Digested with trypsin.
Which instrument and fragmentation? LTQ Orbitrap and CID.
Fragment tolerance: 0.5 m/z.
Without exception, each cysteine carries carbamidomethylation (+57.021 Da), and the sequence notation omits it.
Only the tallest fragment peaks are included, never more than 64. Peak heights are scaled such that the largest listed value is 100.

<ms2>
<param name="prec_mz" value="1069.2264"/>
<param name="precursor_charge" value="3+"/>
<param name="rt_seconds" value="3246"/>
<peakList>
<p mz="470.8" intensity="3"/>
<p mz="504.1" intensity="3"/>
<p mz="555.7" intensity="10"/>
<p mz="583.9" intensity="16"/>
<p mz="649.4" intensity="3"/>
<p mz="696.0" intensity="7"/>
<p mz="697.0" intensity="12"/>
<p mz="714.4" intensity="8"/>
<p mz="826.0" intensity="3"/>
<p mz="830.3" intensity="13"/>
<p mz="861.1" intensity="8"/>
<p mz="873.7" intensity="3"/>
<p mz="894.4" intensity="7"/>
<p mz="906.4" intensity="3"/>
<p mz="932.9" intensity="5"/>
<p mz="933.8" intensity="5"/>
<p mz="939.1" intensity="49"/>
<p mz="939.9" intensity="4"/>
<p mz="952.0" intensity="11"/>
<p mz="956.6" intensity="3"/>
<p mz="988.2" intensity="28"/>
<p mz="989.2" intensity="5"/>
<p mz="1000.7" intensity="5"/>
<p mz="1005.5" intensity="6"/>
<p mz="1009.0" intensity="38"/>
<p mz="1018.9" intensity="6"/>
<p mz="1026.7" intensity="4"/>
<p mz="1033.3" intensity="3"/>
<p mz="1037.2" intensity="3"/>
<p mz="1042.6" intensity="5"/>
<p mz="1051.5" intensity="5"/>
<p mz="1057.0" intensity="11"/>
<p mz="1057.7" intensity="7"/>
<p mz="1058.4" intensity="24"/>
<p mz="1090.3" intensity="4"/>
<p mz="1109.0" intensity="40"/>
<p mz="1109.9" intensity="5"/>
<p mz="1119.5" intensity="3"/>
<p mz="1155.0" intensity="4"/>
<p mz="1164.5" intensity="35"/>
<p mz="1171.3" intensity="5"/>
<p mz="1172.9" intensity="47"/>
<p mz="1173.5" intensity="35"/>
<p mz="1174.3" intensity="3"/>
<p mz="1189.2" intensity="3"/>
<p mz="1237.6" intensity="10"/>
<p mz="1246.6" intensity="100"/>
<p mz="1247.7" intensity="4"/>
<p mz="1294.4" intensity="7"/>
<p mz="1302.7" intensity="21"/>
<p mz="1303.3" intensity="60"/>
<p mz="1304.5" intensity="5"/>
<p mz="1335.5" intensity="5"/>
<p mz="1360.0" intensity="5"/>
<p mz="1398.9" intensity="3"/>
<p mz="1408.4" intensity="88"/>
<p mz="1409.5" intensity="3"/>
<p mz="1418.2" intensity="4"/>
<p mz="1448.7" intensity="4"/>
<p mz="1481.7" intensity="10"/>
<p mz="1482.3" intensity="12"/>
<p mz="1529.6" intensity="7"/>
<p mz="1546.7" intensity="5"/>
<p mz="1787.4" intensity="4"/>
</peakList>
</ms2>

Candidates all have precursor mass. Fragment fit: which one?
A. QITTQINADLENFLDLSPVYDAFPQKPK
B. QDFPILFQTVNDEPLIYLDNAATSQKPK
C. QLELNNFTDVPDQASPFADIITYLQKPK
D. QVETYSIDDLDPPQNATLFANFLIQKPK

B (QDFPILFQTVNDEPLIYLDNAATSQKPK). Looking at matched b and y ions, we get 3 for A, 19 for B, 6 for C and 5 for D.

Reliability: 0.99
Identified fragments:
830.3	y8
1335.5	y12
1448.7	y13
894.4	y16²⁺
952.0	y17²⁺
1009.0	y18²⁺
1058.4	y19²⁺
1109.0	y20²⁺
1172.9	y21²⁺
1246.6	y22²⁺
1302.7	y23²⁺
1408.4	y25²⁺
939.1	y25³⁺
988.2	y26³⁺
714.4	b6
1090.3	b9
1237.6	y22-H2O²⁺
697.0	b6-NH3
1529.6	b13-H2O
1481.7	b26²⁺ or y26²⁺